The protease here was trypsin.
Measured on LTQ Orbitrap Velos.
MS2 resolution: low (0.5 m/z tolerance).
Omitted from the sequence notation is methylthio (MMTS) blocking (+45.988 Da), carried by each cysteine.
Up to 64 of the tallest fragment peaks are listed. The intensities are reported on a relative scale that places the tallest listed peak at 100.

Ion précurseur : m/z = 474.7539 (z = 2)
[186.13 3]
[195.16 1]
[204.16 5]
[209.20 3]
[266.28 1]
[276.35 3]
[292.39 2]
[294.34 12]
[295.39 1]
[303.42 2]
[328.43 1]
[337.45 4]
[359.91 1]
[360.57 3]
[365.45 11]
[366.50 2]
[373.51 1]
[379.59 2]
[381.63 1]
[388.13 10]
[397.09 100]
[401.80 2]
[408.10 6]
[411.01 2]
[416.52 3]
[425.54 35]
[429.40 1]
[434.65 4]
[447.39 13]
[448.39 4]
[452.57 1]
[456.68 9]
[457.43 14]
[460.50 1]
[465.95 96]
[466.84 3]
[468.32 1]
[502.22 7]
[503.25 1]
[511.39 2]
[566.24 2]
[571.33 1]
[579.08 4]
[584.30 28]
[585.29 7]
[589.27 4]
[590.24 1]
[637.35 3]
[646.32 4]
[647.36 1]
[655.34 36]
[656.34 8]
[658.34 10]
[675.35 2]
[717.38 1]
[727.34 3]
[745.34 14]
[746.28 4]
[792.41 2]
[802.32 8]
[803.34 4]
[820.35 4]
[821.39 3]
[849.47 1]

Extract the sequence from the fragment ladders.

The precursor at m/z 474.7539 with charge 2+ has a neutral mass of 947.493 Da.

y ladder from the C-terminus, baseline water + proton = 19.018:
y2 204.16: +185.14 = a gap, perhaps A + N, or G + K/Q
y 447.39: +243.23 = a gap, perhaps D + K/Q, or E + N, or G + W, or R + S
y 584.30: +136.91 = H
y 655.34: +71.04 = A
What remains between the final y ion and the whole peptide (MH+)? 293.16 = a gap, perhaps H + R

With a proton (1.007) as the starting point, the b ladder from the N-terminus reads:
b 294.34: +293.33 = a gap, perhaps H + R
b 502.22: +207.88 = a gap, perhaps A + H
b 589.27: +87.05 = S
b 646.32: +57.05 = G
b 745.34: +99.02 = V
b 802.32: +56.98 = G
End of the b ladder to MH+ - H2O: 128.17 = K/Q

Sequence with mass gaps: (293.33 Da)AHSGVG(K/Q).

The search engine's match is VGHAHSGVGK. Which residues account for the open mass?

The gap of 293.33 is VGH, calculated 293.149.
The whole peptide comes to 947.494 Da, against 947.493 measured.

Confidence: high
Peaks accounted for:
397.09  y8(2+)
465.95  precursor-18(2+)
655.34  y7
425.54  y9(2+)
584.30  y6
745.34  b8
447.39  y5
294.34  b3
802.32  b9
656.34  y7 isotope
502.22  b5
585.29  y6 isotope
204.16  y2
746.28  b8 isotope
803.34  b9 isotope
646.32  b7
448.39  y5 isotope
589.27  b6
727.34  b8-18
637.35  y7-18
186.13  y2-18
566.24  y6-18
503.25  b5 isotope
647.36  b7 isotope
590.24  b6 isotope